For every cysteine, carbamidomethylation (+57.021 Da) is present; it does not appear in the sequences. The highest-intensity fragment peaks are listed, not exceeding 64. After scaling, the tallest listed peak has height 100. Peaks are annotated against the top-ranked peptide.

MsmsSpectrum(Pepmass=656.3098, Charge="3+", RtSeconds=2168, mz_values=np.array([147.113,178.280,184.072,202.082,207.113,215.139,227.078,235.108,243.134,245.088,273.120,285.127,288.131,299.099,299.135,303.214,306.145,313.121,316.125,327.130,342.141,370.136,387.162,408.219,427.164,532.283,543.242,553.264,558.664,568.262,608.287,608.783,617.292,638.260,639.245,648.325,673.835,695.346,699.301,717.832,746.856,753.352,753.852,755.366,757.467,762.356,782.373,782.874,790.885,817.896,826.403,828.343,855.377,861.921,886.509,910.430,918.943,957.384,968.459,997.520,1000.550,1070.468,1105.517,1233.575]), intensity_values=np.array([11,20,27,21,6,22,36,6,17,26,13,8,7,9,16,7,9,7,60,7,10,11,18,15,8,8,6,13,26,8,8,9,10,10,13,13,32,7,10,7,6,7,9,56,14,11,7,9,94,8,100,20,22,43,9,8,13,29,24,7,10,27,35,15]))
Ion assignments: y1 147.113; internal-AY-CO 207.113; b2-H2O 227.078; internal-AY 235.108; b2 245.088; a3 288.131; b3-NH3 299.099; internal-AAY 306.145; b3 316.125; b4-NH3 370.136; b4 387.162; y4 532.283; y8^2 553.264; y9-H2O^2 608.287; y9-NH3^2 608.783; y9^2 617.292; y10^2 673.835; y5 695.346; y11-NH3^2 746.856; y11^2 755.366; y12-NH3^2 782.373; y12-NH3^2 M+1 782.874; y12^2 790.885; y13-NH3^2 817.896; y13^2 826.403; y6 855.377; y14^2 861.921; y15-NH3^2 910.430; y15^2 918.943; y7 968.459; y8 1105.517; y9 1233.575
Best hit: [Carbamyl]-SNAAAYLQHLCYRNDK, high, 90%
PTMs: carbamylation on the N-terminus; Molecular formula: C83H127N27O27S; Theoretical neutral mass: 1965.9115 Da; Precursor error: -2.0 ppm; Explained intensity: 63%; Bonds covered: 13 of 15; Precursor neutral mass: 1965.908 Da; Order not shown by the fragments: R13-D15

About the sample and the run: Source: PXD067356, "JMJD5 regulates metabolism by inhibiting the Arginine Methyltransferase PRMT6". The study covers Homo sapiens and Mus musculus. Experimental condition: genotype: JMJD5 wild type. The peptides come from proteins digested with trypsin. Mass spectrometer: Orbitrap Fusion Lumos. Fragmentation method: HCD.